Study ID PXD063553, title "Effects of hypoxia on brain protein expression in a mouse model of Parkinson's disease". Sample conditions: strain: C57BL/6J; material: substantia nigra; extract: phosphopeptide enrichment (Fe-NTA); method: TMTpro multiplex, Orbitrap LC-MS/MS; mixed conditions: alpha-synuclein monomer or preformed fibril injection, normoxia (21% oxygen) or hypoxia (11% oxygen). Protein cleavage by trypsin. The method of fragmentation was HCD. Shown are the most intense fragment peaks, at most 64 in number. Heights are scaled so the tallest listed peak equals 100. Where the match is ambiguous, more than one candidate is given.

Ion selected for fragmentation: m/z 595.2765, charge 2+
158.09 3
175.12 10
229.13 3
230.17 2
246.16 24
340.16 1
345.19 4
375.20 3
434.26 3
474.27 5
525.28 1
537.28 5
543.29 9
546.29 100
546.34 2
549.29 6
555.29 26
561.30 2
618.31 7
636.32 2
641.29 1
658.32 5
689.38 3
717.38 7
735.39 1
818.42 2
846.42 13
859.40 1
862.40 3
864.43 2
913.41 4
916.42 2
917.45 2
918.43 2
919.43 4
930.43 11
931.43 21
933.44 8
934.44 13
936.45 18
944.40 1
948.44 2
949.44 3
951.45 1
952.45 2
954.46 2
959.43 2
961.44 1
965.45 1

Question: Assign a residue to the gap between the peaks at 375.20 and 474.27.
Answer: The gap is 99.07, which matches valine (V), residue mass 99.07.

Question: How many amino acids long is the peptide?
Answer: 7 residues in total.

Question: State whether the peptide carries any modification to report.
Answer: Yep: a TMTpro tag on the N-terminus and phosphorylation on S3.

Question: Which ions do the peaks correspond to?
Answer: 175.12 = y1 +R | 246.16 = y2 +A | 375.20 = y3 +E | 474.27 = y4 +V | 434.26 = b1 +[TMTpro]-E | 549.29 = b2 +D | 944.40 = b5 +S[Phospho]VE | 158.09 = y1-17 | 229.13 = y2-17 | 543.29 = y5-98 | 658.32 = y6-98 | 618.31 = b3-98 | 717.38 = b4-98 | 846.42 = b5-98 | 917.45 = b6-98 | 546.29 = precursor-98(2+)

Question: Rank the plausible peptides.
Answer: [TMTpro]-EDS[Phospho]VEAR - high

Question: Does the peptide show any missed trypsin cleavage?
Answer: Missed sites: 0.

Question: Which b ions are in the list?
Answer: b1, b2 and b5.

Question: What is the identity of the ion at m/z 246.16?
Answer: m/z 246.16 is y2: the last 2 residues (AR), charge 1+.